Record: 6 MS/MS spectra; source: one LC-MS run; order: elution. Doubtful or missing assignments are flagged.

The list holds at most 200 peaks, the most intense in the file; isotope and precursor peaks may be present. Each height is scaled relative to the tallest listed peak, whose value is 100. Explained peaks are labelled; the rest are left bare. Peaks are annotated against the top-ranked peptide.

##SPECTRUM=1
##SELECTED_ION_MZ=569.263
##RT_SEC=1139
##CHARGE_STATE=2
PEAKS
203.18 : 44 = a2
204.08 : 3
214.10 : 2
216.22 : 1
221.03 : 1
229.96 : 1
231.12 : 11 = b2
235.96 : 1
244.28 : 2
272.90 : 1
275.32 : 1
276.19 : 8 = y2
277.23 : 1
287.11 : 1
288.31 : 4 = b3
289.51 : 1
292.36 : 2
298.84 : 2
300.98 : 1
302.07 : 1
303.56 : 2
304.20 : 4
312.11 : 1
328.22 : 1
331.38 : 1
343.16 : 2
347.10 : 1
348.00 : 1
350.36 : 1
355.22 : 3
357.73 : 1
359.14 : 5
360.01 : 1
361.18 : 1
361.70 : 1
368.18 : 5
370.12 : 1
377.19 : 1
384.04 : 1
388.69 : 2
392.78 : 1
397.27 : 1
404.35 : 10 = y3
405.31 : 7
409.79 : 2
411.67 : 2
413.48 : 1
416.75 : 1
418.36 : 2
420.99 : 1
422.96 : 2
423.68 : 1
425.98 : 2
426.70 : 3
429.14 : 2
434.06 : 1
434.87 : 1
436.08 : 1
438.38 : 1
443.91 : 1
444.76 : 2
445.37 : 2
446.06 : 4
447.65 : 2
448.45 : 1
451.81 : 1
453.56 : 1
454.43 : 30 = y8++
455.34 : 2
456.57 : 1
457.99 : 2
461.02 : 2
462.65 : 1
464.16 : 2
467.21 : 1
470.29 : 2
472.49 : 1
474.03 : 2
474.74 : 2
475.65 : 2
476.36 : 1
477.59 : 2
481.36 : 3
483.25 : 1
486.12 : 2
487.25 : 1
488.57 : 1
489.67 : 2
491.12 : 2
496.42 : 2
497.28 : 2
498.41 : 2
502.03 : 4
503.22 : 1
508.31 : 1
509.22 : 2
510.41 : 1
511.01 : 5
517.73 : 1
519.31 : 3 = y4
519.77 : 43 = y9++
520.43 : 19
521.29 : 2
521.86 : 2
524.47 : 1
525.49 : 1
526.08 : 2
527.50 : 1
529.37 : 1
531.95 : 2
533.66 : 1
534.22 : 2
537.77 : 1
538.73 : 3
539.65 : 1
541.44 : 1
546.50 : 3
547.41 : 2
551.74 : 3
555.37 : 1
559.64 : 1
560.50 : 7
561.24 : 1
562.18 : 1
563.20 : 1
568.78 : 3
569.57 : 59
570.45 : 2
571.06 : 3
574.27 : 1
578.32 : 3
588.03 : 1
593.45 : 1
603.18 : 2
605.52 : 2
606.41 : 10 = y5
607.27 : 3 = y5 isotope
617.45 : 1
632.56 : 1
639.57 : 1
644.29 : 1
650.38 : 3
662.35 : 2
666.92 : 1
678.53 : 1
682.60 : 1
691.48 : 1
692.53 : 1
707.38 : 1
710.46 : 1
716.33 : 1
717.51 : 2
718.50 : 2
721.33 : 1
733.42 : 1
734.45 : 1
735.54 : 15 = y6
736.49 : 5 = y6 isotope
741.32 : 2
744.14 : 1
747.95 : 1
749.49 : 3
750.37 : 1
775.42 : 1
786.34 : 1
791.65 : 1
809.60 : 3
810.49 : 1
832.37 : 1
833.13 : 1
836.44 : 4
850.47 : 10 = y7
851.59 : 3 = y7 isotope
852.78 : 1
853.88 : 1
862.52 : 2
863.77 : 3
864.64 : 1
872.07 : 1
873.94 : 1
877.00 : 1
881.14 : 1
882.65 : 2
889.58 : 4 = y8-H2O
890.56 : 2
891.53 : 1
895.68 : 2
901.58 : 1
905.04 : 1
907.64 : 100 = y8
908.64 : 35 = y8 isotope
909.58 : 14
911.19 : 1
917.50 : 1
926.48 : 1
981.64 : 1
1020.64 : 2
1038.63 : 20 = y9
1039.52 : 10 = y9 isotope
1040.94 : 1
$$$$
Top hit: VMGDESDKTR
Confidence: very high
Other candidates: nothing close

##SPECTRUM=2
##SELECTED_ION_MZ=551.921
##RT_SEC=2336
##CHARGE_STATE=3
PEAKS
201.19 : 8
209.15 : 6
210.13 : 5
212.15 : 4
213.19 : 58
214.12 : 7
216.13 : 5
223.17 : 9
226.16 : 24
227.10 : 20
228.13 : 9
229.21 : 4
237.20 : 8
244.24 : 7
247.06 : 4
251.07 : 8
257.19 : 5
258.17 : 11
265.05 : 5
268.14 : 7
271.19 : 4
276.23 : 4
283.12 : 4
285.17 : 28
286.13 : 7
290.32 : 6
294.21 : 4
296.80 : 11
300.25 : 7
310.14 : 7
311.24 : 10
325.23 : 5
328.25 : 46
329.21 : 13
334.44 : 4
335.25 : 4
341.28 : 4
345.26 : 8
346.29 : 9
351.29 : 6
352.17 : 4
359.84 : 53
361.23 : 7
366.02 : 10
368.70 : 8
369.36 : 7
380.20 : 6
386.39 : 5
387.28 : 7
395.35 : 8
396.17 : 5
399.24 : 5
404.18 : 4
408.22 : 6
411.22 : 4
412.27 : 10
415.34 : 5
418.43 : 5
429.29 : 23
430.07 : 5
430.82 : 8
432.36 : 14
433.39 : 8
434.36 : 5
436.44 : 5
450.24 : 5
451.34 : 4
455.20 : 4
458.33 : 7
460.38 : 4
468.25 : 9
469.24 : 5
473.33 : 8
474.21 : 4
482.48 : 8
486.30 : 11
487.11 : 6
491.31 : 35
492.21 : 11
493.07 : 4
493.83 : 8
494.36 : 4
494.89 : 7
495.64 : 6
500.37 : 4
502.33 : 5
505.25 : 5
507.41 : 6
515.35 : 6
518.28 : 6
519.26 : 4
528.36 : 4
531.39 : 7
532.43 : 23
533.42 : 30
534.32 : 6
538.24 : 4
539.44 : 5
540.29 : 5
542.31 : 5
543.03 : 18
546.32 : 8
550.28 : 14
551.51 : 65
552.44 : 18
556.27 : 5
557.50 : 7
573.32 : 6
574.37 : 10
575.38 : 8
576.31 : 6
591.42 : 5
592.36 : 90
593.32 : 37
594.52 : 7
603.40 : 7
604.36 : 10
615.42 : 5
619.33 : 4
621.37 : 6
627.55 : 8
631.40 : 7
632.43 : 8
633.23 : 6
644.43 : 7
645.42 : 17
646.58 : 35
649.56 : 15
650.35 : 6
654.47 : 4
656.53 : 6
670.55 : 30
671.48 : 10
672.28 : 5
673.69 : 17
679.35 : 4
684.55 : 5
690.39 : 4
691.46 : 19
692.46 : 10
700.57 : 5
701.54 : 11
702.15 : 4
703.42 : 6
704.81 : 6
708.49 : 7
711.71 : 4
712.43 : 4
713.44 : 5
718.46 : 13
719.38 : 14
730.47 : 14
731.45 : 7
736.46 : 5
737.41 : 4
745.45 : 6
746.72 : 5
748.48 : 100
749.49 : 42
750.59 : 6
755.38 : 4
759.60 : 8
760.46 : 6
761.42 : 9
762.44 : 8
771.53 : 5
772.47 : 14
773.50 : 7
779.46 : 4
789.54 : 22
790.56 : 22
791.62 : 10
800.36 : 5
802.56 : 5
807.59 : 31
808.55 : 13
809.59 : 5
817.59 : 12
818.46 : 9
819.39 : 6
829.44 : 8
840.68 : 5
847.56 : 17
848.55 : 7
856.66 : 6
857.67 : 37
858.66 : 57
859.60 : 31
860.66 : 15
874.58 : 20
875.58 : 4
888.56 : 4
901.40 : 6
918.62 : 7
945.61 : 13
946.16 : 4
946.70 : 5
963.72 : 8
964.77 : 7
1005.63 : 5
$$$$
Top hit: unassigned

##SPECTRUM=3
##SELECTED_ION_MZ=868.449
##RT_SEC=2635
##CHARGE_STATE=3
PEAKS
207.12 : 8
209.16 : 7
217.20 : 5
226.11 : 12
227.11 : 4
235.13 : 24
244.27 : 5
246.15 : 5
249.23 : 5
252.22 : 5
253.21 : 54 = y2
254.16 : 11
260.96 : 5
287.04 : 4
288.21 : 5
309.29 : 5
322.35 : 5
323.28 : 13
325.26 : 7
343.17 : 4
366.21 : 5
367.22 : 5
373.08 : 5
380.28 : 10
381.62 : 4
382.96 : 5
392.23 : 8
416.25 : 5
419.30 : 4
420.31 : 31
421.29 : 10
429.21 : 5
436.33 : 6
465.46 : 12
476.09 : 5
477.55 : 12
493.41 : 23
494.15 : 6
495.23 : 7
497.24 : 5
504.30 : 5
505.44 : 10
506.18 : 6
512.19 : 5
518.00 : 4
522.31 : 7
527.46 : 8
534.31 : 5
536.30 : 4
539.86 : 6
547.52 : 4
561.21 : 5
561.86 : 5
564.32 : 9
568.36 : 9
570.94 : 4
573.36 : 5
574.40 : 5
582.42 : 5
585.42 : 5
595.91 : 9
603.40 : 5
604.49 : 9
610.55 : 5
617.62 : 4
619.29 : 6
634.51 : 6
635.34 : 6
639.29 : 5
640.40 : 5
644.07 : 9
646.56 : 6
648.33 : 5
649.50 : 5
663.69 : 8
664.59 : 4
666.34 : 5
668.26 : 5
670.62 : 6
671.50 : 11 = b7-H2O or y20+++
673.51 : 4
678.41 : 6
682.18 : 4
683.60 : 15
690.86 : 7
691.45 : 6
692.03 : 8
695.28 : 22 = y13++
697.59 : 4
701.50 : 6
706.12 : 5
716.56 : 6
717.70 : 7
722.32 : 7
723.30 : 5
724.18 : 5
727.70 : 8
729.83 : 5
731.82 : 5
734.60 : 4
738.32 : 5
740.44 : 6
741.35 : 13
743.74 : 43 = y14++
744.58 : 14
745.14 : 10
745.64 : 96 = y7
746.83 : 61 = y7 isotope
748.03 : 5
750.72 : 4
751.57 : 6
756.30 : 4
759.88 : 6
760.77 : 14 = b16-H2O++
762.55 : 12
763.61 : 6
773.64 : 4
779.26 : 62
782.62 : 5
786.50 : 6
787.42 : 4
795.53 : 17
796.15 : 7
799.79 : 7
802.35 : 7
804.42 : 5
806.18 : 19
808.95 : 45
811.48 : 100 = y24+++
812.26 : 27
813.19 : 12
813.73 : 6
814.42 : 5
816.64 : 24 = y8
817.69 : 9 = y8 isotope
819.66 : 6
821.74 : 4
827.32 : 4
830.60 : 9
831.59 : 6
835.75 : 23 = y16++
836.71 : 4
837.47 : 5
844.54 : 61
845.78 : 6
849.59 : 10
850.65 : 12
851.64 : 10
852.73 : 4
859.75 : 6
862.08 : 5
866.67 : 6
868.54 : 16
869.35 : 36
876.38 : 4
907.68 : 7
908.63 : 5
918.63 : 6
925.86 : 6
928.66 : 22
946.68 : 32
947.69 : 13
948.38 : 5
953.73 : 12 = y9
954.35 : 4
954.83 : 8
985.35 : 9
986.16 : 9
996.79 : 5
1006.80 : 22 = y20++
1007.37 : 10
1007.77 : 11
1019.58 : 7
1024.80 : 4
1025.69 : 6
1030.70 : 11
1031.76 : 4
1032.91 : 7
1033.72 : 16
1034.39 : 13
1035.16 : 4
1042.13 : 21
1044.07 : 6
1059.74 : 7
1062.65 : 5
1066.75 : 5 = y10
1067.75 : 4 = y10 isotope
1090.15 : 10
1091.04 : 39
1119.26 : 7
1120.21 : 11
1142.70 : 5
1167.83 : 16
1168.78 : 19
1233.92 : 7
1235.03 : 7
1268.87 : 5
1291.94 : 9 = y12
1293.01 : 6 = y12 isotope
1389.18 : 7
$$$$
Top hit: TAPPPQPSSAPSPPPQIHAPPGQLPH
Confidence: moderate
Other candidates: nothing close

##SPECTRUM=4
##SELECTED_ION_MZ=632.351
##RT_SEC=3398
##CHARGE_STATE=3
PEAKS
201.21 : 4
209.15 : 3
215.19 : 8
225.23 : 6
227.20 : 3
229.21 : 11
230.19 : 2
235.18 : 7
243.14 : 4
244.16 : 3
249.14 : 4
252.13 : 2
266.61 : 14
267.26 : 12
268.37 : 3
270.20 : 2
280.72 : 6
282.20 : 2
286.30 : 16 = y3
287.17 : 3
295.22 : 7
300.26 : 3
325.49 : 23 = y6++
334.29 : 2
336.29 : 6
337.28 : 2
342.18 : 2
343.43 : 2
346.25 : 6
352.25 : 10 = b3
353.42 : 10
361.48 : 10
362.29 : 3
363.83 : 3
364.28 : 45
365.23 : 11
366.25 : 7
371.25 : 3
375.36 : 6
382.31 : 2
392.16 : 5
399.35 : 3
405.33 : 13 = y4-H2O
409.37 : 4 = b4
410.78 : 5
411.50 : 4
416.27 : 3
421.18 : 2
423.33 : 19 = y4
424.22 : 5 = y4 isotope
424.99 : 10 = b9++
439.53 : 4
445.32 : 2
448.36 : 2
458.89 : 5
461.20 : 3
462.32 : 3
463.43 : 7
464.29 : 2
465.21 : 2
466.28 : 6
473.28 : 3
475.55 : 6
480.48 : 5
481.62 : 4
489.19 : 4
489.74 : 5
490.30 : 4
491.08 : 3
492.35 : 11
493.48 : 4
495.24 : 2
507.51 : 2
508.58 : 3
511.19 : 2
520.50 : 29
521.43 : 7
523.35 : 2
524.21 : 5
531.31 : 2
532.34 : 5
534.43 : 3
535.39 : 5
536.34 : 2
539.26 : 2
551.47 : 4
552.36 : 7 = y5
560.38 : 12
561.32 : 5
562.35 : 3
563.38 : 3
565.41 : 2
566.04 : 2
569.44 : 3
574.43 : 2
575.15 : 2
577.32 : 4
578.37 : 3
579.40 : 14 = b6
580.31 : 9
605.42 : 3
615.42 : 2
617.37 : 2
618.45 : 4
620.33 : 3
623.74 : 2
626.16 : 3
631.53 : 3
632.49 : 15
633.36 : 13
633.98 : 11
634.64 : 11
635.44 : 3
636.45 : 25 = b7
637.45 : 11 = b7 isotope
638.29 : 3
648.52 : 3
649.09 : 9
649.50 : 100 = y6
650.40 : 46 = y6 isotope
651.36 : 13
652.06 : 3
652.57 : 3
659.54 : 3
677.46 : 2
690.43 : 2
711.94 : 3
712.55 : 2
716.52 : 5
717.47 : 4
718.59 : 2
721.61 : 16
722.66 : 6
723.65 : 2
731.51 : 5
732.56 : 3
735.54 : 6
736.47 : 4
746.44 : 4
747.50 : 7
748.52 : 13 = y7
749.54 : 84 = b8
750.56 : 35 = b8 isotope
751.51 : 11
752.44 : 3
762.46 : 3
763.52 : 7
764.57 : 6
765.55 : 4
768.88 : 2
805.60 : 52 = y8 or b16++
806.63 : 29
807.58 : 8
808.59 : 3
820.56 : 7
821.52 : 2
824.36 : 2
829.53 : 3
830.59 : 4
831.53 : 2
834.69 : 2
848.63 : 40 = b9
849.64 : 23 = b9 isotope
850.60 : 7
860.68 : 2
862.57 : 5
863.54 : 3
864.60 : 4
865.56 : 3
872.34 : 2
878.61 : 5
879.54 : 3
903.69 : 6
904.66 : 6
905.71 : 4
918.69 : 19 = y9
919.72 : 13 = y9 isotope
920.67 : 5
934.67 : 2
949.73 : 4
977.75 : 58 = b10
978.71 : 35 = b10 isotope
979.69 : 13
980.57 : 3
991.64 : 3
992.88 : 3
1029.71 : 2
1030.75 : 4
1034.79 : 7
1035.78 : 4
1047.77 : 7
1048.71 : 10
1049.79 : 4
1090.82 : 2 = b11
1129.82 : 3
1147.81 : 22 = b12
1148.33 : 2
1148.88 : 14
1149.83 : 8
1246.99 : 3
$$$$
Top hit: TIHGGIGLVELGVPEHPVA
Confidence: very high
Other candidates: nothing close

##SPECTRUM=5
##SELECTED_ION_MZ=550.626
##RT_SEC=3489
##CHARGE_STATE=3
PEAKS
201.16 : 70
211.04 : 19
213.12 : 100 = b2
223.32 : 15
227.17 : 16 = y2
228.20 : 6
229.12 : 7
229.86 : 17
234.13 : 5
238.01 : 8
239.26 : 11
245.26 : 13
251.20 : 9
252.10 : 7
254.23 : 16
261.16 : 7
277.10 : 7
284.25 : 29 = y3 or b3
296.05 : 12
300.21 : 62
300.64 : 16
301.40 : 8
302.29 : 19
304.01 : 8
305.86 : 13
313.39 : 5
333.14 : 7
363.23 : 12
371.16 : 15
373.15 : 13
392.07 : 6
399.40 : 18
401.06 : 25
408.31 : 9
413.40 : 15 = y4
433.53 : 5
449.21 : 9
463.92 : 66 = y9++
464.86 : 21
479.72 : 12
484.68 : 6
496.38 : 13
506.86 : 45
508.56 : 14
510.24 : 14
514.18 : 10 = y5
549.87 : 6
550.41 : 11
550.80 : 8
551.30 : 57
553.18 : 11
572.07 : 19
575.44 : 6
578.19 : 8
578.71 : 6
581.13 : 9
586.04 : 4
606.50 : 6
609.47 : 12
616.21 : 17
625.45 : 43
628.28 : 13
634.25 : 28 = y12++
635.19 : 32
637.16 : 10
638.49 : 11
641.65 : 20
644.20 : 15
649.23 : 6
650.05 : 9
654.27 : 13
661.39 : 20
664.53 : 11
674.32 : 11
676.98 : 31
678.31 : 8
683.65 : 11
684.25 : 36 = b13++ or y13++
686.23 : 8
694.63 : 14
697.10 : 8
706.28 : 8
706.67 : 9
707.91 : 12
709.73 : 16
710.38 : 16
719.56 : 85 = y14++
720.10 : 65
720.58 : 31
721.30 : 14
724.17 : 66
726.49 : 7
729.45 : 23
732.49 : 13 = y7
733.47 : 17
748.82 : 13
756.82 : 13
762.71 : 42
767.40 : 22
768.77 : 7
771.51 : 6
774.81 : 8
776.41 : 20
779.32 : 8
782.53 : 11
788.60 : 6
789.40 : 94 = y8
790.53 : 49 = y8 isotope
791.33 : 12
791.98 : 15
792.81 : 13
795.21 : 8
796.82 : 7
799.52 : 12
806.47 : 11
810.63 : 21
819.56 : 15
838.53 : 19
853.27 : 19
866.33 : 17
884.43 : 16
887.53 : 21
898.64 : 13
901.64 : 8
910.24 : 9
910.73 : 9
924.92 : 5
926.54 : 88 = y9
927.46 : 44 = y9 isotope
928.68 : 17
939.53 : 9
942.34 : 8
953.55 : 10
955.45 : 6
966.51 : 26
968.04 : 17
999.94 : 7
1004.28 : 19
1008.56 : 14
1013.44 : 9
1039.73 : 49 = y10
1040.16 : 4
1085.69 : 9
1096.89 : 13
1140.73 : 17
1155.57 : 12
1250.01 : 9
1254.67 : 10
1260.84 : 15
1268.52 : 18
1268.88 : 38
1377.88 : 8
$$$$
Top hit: VLAVEVLHGFATEGAH
Confidence: very high
Other candidates: nothing close

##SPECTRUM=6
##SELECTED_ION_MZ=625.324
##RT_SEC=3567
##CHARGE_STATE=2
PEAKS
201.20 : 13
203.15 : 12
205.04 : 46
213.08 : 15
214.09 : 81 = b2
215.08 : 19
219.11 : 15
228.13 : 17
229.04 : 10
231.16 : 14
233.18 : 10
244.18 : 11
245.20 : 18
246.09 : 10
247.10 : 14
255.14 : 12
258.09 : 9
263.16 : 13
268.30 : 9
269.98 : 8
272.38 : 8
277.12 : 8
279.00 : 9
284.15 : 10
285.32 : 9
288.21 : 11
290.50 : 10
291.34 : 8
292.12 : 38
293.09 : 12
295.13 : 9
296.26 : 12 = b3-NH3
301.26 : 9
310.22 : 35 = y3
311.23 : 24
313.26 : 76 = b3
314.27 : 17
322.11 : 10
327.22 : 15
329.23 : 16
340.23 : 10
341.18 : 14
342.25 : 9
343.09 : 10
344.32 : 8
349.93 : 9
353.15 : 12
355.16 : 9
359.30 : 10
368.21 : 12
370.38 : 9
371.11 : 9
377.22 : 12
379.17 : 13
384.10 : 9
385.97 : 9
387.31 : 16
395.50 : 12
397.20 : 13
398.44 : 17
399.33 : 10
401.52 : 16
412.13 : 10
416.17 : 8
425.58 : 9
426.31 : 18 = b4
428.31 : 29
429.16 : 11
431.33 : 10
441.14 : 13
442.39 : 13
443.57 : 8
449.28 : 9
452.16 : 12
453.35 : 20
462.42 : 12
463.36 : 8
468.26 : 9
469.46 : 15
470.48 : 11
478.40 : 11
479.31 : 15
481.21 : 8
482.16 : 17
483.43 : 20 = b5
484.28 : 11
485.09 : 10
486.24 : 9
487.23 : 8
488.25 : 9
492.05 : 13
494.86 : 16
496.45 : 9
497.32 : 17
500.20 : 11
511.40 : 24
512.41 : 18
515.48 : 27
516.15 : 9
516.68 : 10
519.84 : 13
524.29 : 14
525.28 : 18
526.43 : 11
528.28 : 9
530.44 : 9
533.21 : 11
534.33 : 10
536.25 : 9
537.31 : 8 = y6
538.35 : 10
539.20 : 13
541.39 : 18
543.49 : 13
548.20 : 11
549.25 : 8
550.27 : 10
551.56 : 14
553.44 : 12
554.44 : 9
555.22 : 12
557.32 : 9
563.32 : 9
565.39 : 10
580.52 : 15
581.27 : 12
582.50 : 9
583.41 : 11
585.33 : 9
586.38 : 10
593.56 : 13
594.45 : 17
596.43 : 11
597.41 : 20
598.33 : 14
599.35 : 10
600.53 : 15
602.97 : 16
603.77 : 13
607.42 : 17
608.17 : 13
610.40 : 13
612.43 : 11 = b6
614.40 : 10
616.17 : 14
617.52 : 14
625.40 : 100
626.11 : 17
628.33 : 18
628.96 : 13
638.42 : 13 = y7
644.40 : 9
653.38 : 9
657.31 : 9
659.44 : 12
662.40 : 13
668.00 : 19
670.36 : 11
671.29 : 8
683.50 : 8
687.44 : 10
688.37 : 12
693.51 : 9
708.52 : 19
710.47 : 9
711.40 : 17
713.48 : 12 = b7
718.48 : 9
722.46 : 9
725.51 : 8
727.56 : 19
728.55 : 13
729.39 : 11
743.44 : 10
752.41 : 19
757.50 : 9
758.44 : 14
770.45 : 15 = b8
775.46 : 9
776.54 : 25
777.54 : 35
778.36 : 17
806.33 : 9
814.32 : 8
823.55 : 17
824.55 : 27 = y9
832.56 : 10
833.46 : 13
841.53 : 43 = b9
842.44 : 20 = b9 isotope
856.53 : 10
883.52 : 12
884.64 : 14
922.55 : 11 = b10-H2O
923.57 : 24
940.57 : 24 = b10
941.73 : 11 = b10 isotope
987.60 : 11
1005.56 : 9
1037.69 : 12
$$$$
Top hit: NVVLGETGAVFGS
Confidence: very high
Other candidates: nothing close

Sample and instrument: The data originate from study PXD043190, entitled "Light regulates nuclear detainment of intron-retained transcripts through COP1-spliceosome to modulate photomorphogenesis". Taxon: Arabidopsis thaliana. Enzyme used for proteolysis: trypsin. Mass spectrometer Orbitrap Fusion, fragmentation HCD. Fragment m/z values are accurate only to about 0.5.